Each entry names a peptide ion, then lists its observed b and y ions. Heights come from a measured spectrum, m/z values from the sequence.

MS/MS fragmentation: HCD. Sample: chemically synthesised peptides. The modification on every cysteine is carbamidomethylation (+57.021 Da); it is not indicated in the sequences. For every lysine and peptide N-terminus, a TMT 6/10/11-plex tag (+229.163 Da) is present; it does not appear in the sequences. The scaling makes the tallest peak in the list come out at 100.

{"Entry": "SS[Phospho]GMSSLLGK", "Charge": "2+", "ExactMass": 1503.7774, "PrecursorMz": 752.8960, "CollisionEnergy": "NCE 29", "peaks": [[317.202,44.0,"b1"],[376.276,79.0,"y1"],[433.297,100.0,"y2"],[484.201,50.0,"b2"],[541.222,6.0,"b3"],[546.381,53.0,"y3"],[672.263,27.0,"b4"],[746.497,37.0,"y5"],[759.295,9.0,"b5"],[833.529,49.0,"y6"],[964.570,11.0,"y7"],[1021.591,89.0,"y8"],[1072.495,11.0,"b8"]]}

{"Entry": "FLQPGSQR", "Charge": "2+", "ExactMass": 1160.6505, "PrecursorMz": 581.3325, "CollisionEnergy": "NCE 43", "peaks": [[175.119,93.0,"y1"],[303.178,14.0,"y2"],[377.239,97.0,"b1"],[490.323,86.0,"b2"],[544.284,61.0,"y5"],[618.381,100.0,"b3"],[672.342,12.0,"y6"],[772.456,9.0,"b5"],[785.426,28.0,"y7"],[859.488,7.0,"b6"]]}

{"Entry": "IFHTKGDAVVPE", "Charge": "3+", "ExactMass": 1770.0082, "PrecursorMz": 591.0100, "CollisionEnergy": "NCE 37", "peaks": [[148.060,3.0,"y1"],[245.113,99.0,"y2"],[314.194,3.0,"b3++"],[343.254,11.0,"b1"],[344.182,3.0,"y3"],[364.718,2.0,"b4++"],[490.323,10.0,"b2"],[571.858,2.0,"b6++"],[627.382,5.0,"b3"],[629.371,100.0,"b7++"],[664.890,97.0,"b8++"],[714.424,75.0,"b9++"],[728.429,2.0,"b4"],[763.958,16.0,"b10++"],[1257.736,1.0,"b7"],[1328.773,1.0,"b8"]]}

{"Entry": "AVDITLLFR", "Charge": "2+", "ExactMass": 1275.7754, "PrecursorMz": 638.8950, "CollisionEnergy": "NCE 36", "peaks": [[175.119,88.0,"y1"],[301.207,47.0,"b1"],[322.187,9.0,"y2"],[400.276,21.0,"b2"],[435.271,9.0,"y3"],[515.303,100.0,"b3"],[548.355,5.0,"y4"],[628.387,29.0,"b4"],[649.403,10.0,"y5"],[729.434,78.0,"b5"],[762.487,93.0,"y6"],[842.518,80.0,"b6"],[877.514,29.0,"y7"],[955.603,45.0,"b7"],[976.583,40.0,"y8"]]}

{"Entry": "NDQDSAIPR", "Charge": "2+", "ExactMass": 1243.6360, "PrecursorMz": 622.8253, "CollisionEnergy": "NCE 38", "peaks": [[175.119,26.1,"y1"],[272.172,52.2,"y2"],[344.213,17.4,"b1"],[385.256,4.3,"y3"],[456.293,4.3,"y4"],[459.240,52.2,"b2"],[543.325,100.0,"y5"],[587.299,8.7,"b3"],[658.352,4.3,"y6"],[702.326,65.2,"b4"],[786.410,30.4,"y7"],[789.358,21.7,"b5"],[860.395,56.5,"b6"],[901.437,8.7,"y8"],[973.479,26.1,"b7"]]}

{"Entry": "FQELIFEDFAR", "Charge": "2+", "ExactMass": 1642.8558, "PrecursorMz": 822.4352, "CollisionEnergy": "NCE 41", "peaks": [[175.119,68.0,"y1"],[246.156,9.0,"y2"],[377.239,31.0,"b1"],[393.224,100.0,"y3"],[505.297,26.0,"b2"],[508.251,21.0,"y4"],[634.340,78.0,"b3"],[637.294,5.0,"y5"],[747.424,67.0,"b4"],[784.362,11.0,"y6"],[860.508,36.0,"b5"],[897.446,9.0,"y7"],[1007.576,7.0,"b6"],[1010.531,15.0,"y8"],[1136.619,4.0,"b7"],[1139.573,7.0,"y9"],[1251.646,15.0,"b8"],[1267.632,8.0,"y10"]]}

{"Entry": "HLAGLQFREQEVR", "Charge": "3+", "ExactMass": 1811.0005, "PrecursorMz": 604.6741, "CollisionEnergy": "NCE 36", "peaks": [[175.119,54.0,"y1"],[184.118,2.0,"b1++"],[240.660,5.0,"b2++"],[274.187,100.0,"y2"],[276.179,4.0,"b3++"],[304.690,16.0,"b4++"],[361.232,4.0,"b5++"],[367.229,35.0,"b1"],[403.230,3.0,"y3"],[425.261,9.0,"b6++"],[480.313,14.0,"b2"],[482.254,2.0,"y7++"],[498.795,1.0,"b7++"],[531.289,13.0,"y4"],[546.283,2.0,"y8++"],[551.350,13.0,"b3"],[576.846,7.0,"b8++"],[602.825,1.0,"y9++"],[608.372,30.0,"b4"],[631.336,5.0,"y10++"],[641.367,9.0,"b9++"],[660.331,15.0,"y5"],[666.855,16.0,"y11++"],[705.396,18.0,"b10++"],[721.456,17.0,"b5"],[723.397,35.0,"y12++"],[769.917,90.0,"b11++"],[819.452,18.0,"b12++"],[849.514,7.0,"b6"],[963.501,1.0,"y7"],[996.583,2.0,"b7"],[1445.786,1.0,"y12"]]}

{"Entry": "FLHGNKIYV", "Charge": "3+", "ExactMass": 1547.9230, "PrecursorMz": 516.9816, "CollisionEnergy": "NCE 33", "peaks": [[118.086,7.7,"y1"],[281.150,19.2,"y2"],[314.194,80.8,"b3++"],[342.705,30.8,"b4++"],[377.239,26.9,"b1"],[399.727,65.4,"b5++"],[490.323,100.0,"b2"],[530.311,11.5,"y7++"],[578.356,50.0,"b6++"],[627.382,26.9,"b3"],[634.898,34.6,"b7++"],[751.492,15.4,"y4"],[865.534,11.5,"y5"],[922.556,30.8,"y6"]]}

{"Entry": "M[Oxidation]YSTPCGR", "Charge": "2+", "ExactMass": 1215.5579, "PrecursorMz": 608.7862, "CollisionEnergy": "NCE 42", "peaks": [[175.119,59.0,"y1"],[232.140,22.0,"y2"],[377.206,14.0,"b1"],[392.171,4.0,"y3"],[489.224,100.0,"y4"],[540.269,9.0,"b2"],[590.271,25.0,"y5"],[627.301,9.0,"b3"],[677.304,34.0,"y6"],[728.349,16.0,"b4"],[840.367,54.0,"y7"]]}